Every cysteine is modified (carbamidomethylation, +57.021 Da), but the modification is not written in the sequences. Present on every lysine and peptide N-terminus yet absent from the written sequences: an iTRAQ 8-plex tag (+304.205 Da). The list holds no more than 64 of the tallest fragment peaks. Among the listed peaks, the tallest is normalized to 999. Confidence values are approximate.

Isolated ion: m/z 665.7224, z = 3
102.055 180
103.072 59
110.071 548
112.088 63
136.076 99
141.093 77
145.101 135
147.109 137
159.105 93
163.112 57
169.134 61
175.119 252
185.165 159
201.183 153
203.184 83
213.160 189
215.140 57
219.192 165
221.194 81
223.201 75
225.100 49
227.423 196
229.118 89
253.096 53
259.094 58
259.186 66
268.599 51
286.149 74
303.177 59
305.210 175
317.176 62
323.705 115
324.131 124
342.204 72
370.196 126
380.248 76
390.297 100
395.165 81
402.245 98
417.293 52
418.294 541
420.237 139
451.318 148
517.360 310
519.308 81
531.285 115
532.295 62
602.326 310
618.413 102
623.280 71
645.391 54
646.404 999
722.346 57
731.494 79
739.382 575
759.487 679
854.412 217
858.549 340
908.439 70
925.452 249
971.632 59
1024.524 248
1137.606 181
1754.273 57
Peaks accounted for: y(1) at 175.119; y(2) at 303.177; y(3) at 402.245; y(4) at 531.285; y(5) at 602.326; y(6) at 739.382; y(6)^2 at 370.196; y(7) at 854.412; y(8) at 925.452; y(9) at 1024.524; y(10) at 1137.606; b(1) at 418.294; b(2) at 517.360; b(3) at 646.404; b(4) at 759.487; b(5) at 858.549; b(6) at 971.632; y(2)-NH3 at 286.149; y(6)-NH3 at 722.346; y(8)-NH3 at 908.439; a(1) at 390.297; a(3) at 618.413; a(4) at 731.494; int(LV-CO) at 185.165; int(LV) at 213.160; int(VE) at 229.118; int(ADH) at 324.131; int(VEL) at 342.204; int(ADHA) at 395.165; E immonium at 102.055; H immonium at 110.071; R-NH3 immonium at 112.088; tag ion at 305.210
Potential peptides: {"IVELVIVADHAEVQR": "high"}
Mods: only the fixed ones
Mass error: -0.7 ppm
Precursor neutral mass: 1994.145 Da

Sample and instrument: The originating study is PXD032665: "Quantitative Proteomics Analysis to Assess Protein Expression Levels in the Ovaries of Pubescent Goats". Organism(s): Capra hircus. The proteins had been digested by trypsin. Tandem mass spectra were obtained on Q Exactive HF.